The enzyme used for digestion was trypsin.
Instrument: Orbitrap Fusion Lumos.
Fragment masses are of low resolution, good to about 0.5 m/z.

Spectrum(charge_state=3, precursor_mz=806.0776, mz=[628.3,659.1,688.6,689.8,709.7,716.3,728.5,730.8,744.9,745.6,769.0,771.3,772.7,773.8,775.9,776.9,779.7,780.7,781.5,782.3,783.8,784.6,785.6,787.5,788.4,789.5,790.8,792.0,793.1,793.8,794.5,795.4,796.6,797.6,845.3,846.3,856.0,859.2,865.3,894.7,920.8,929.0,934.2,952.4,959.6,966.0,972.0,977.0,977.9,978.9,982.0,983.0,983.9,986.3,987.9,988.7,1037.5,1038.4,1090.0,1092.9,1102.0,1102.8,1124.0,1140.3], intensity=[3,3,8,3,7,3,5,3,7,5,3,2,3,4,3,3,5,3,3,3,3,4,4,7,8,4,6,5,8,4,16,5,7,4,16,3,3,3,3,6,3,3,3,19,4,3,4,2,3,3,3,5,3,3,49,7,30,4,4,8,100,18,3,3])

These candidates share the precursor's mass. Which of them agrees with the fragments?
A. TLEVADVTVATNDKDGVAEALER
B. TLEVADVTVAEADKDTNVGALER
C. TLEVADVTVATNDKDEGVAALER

A.

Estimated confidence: 99%
Peak labels: b7+ = 728.5 | y7+ = 787.5 | y15++ = 794.5 | y16++ = 845.3 | y18++ = 952.4 | y9+ = 959.6 | y19++ = 987.9 | y20++ = 1037.5 | y21++ = 1102.0